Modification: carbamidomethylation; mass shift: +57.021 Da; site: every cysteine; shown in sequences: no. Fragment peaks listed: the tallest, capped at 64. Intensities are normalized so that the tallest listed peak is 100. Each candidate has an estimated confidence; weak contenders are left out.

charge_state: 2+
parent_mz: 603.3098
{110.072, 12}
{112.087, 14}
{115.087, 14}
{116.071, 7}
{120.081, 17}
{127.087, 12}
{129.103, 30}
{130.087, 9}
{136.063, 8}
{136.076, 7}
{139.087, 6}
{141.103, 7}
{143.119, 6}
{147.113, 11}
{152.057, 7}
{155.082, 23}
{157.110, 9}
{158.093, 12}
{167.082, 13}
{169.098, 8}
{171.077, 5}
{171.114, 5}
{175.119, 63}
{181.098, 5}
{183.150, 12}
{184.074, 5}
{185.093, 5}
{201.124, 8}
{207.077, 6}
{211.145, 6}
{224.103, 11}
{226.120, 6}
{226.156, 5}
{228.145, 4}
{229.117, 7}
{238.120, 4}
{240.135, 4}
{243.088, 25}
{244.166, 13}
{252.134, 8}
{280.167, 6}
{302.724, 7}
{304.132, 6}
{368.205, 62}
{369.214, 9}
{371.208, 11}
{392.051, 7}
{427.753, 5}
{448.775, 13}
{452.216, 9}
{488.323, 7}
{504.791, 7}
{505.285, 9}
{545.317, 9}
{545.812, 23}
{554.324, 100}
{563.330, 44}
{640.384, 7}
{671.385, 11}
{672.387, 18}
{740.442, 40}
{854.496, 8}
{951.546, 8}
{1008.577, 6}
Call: RAGT[Phospho]PALGGGLR, probability 0.90
Modified residues: phosphorylation on T4 | Monoisotopic mass: 1204.6078 Da | Mass error: -2.3 ppm | Share of listed intensity explained: 36% | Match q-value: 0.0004 | Protein's organism: Neurospora crassa | Observed mass: 1204.605 Da | Residues the ladder does not order: R1-A2, G3-T4, P5-L11
Peak assignments: 554.324 [precursor-H3PO4^2], 175.119 [y1], 368.205 [b4-H3PO4], 740.442 [y8], 112.087 [immonium R-NH3], 158.093 [y1-NH3], 157.110 [y1-H2O], 951.546 [y11-H3PO4], 228.145 [b2]

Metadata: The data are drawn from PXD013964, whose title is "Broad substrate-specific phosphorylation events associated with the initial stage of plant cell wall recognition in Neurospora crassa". The sample derives from Neurospora crassa. Experimental condition: strain: FGSC 2489; genotype: wild type; medium: Vogel's salts, pre-grown on 2% sucrose; treatment: D-xylose; dose: 2 mM; time: 2 minute; extract: IMAC phosphopeptide enrichment. Digestion protease: trypsin. Source instrument: Q Exactive.